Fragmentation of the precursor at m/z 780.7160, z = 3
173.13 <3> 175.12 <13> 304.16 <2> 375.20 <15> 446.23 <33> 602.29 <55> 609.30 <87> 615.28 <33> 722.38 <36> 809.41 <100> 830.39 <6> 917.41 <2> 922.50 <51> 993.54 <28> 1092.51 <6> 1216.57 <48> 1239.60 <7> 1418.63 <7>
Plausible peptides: {"[Gln->pyro-Glu]-QKQYAPMSIADMALSLYAAER": "confident"}
Chemical formula: C103H162N26O32S2
Monoisotopic mass: 2339.1290 Da
Error: -1.2 ppm
Source protein: ATP synthase subunit alpha (atpA, Q88BX2)
Protein positions: 434-454
Protein's organism: Pseudomonas putida
Observed mass: 2339.126 Da
Residues whose order the peaks leave open: Q1-A5, P6-M7, I9-A10
Assignments: 175.12 (y1); 304.16 (y2); 375.20 (y3); 446.23 (y4); 602.29 (b5); 609.30 (y5); 615.28 (internal-PMSIAD); 722.38 (y6); 809.41 (y7); 830.39 (b7); 917.41 (b8); 922.50 (y8); 993.54 (y9); 1216.57 (b11); 1239.60 (y11); 1418.63 (b13)

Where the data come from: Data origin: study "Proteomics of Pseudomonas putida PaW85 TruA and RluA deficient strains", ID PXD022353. The sample was taken from Pseudomonas putida KT2440. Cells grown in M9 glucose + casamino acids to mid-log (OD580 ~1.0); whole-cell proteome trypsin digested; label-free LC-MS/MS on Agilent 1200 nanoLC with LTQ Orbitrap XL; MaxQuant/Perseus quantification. Conditions of this sample: strain: PaW85 (KT2440 isogenic); material: whole cells; genotype: truA deletion; medium: M9 glucose + casamino acids; time: mid-log phase. Protease for the digest: trypsin. The measurements were made on LTQ Orbitrap XL.